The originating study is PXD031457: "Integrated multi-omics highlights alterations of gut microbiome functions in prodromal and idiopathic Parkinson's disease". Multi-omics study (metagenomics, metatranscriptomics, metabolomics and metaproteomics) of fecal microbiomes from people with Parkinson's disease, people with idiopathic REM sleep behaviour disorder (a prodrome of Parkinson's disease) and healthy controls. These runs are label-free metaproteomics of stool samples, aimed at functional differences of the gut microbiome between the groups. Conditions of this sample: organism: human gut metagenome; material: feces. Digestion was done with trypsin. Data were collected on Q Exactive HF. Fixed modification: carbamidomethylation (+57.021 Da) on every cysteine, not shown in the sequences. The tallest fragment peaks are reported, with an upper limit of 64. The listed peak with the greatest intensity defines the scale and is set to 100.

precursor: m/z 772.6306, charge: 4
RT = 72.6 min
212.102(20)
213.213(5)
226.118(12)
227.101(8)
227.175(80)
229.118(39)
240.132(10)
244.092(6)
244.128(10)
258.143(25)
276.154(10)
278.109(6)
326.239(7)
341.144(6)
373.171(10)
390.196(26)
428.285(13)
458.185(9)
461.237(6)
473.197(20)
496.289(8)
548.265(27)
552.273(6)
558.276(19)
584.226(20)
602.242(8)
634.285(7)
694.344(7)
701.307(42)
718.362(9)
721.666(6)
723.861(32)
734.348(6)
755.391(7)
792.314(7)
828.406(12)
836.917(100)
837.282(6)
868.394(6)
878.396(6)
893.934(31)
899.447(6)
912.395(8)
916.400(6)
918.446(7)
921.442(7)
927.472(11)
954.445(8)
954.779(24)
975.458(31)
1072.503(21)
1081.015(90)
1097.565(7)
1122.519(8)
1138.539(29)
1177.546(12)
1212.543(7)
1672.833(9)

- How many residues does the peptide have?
  A total of 27 residues.

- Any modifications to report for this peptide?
  Negative.

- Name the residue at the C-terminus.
  Lysine, K.

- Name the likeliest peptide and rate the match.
  LIVENDKDPNYNPELRPTTGSWSANEK (confidence 99%)

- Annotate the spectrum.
  y15^2+ = 836.917 | y19^2+ = 1081.015 | b2 = 227.175 | int. VE = 229.118 | y13^2+ = 723.861 | y16^2+ = 893.934 | y17^2+ = 975.458 | y20^2+ = 1138.539 | y5 = 548.265 | y3 = 390.196 | y2-H2O = 258.143 | y25^3+ iso1 = 954.779 | y19-NH3^2+ = 1072.503 | int. NDKD = 473.197 | int. PN = 212.102 | y15^3+ = 558.276 | y11 = 1177.546 | y15-NH3^2+ = 828.406 | b8 = 927.472 | y3-NH3 = 373.171 | int. DK = 244.128 | y2 = 276.154 | int. VEND = 458.185 | y15 = 1672.833 | int. PE = 227.101 | y25^3+ = 954.445 | int. PELR = 496.289 | b3 = 326.239 | y8 = 878.396 | y6 = 734.348 | int. EN = 244.092 | int. NPE = 341.144 | y4 = 461.237

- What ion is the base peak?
  The ion y15^2+ gives the peak at m/z 836.917; it corresponds to the last 15 residues (PELRPTTGSWSANEK), charge 2+.